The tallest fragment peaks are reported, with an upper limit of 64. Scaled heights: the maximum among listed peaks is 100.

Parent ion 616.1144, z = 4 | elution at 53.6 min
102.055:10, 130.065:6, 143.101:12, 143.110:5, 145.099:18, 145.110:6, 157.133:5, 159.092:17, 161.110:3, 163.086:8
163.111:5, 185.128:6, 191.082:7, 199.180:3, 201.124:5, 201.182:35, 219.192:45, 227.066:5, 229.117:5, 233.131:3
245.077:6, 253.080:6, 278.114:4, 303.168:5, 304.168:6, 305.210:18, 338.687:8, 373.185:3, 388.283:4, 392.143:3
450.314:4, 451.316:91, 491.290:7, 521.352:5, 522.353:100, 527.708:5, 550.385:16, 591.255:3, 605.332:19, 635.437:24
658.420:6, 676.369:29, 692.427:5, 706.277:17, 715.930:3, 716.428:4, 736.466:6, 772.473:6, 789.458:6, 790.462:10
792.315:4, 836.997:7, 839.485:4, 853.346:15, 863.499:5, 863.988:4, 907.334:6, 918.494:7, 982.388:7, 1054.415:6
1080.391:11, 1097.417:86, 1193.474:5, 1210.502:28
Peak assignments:
y1 451.316
y2 550.385
y3 736.466
y5++ 658.420
y6++ 715.930
y7++ 772.473
y8++ 836.997
b1 491.290
b2 605.332
b3 676.369
b4 789.458
b5 918.494
int. ELDK[iTRAQ8plex] 790.462
imm E 102.055
imm W 159.092
whole tag 305.210
y6++ isotope 716.428
Possible identities:
- [iTRAQ8plex]-WNAIELDK[iTRAQ8plex]FWVK[iTRAQ8plex] (0.99)
Modified residues: an iTRAQ 8-plex tag on the N-terminus, an iTRAQ 8-plex tag on K8 and an iTRAQ 8-plex tag on K12
Elemental formula: C97[13C]21H181N26[15N]3O27
Calculated monoisotopic mass: 2460.4297 Da
Precursor mass error: -0.5 ppm
Intensity explained: 31%
Backbone bonds with an ion: 10 of 11
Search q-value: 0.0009

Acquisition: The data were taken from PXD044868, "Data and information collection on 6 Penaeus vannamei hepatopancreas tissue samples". Source species: Penaeus vannamei. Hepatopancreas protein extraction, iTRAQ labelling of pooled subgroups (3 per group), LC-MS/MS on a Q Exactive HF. Sample conditions: material: hepatopancreas; treatment: white spot syndrome virus infection; time: 12 h post infection. Cleavage enzyme: trypsin. For these measurements the instrument was Q Exactive HF.